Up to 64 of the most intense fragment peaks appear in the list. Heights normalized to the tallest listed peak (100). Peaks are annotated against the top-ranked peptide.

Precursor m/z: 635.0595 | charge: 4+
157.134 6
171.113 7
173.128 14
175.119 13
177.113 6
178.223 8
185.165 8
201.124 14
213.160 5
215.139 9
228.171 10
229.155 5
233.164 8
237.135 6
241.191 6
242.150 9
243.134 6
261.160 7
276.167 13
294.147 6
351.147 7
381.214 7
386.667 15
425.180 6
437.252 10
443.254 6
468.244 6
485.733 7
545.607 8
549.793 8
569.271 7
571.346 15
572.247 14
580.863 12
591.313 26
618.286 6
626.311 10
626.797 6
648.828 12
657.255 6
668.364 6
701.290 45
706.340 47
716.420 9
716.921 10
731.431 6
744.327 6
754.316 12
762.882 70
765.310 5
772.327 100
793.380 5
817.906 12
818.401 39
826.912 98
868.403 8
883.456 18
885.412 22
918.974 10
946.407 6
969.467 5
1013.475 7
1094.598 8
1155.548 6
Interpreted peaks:
| m/z | ion |
|---|---|
| 381.21 | y3 +SFK |
| 468.24 | y4 +S |
| 668.36 | y6 +SL |
| 591.31 | y10++ |
| 648.83 | y11++ +D |
| 706.34 | y12++ +D |
| 762.88 | y13++ +L |
| 826.91 | y14++ +Q |
| 883.46 | y15++ +I |
| 918.97 | y16++ +A |
| 425.18 | b4 |
| 572.25 | b5 +F |
| 701.29 | b6 +E |
| 351.15 | b6++ |
| 772.33 | b7 +A |
| 386.67 | b7++ |
| 885.41 | b8 +I |
| 1013.48 | b9 +Q |
| 817.91 | y14-H2O++ |
| 818.40 | y14-NH3++ |
| 754.32 | b7-H2O |
| 173.13 | internal-SL-CO |
| 201.12 | internal-SL |
| 242.15 | internal-IQ |
Sequence: HEGTFEAIQLDDERIDSLSSFK
Reliability: secure
Mods: none
Backbone bonds with an ion: 12 of 21
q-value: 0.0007
Protein's organism: Homo sapiens
Neutral mass: 2536.209 Da
Order not shown by the fragments: H1-T4, E13-D16, S17-L18, S20-K22

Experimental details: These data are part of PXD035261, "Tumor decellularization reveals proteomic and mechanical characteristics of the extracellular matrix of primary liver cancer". The sample was taken from Homo sapiens. The digest was prepared with trypsin. The peptide ions were fragmented by HCD; the mass spectrometer was Orbitrap Fusion Lumos.